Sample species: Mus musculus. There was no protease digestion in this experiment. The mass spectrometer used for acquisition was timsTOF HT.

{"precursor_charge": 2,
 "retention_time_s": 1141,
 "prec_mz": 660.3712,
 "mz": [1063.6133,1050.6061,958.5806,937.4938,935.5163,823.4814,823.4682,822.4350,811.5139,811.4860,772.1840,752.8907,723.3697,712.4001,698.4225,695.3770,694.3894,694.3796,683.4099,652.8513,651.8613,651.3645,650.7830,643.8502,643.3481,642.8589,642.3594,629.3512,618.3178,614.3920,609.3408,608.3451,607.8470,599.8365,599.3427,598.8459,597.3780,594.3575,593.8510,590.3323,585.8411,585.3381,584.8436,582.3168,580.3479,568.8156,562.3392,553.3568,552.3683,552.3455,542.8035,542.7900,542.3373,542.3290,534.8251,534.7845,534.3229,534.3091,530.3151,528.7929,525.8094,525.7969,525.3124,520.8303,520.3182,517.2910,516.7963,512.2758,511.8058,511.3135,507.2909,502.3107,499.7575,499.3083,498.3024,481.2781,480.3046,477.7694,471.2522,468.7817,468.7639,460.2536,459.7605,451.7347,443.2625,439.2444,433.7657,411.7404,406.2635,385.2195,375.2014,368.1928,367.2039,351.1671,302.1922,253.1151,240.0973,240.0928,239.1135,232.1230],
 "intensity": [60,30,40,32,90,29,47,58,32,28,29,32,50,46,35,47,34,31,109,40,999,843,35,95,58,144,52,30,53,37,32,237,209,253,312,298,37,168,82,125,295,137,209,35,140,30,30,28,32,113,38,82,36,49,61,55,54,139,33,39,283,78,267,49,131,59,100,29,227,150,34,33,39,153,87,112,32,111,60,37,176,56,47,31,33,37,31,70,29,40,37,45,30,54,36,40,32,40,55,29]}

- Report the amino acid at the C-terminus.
  S (serine).

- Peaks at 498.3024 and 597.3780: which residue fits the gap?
  A gap of 99.0756 fits valine (V), residue mass 99.0684.

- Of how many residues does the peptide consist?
  Residues: 11.

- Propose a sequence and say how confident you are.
  QQKLVDKNIFS (very strong)

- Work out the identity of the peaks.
  b2-H2O (239.11), b2-NH3 (240.10), y2 (253.12), b3-H2O (367.20), b3-NH3 (368.19), NIF internal (375.20), b3 (385.22), b7-H2O++ (411.74), b8-H2O++ (468.76), DKNI internal (471.25), b8++ (477.77), b4-NH3 (481.28), b4 (498.30), b9-H2O++ (525.31), b9-NH3++ (525.80), b9-H2O++ isotope (525.81), b9++ (534.31), b5-NH3 (580.35), y5-H2O (590.33), b5 (597.38), b10-H2O++ (598.85), b10-NH3++ (599.34), b10++ (607.85), y5 (608.35), parent-H2O++ (651.36), parent-NH3++ (651.86), b6-H2O (694.39), b6-NH3 (695.38), b6 (712.40), y6 (723.37), y7 (822.44), b7-NH3 (823.47), y8 (935.52), b8-NH3 (937.49), b9-NH3 (1050.61), y9 (1063.61)

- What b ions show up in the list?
  b3, b4, b5, b6, b8, b9 and b10.

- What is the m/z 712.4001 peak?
  m/z 712.4001 is identified as b6, representing the first 6 residues (QQKLVD), charge 1+.

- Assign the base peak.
  At m/z 651.8613 the ion is parent-NH3++, which denotes the whole peptide after loss of ammonia.

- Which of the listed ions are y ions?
  y2, y5, y6, y7, y8 and y9.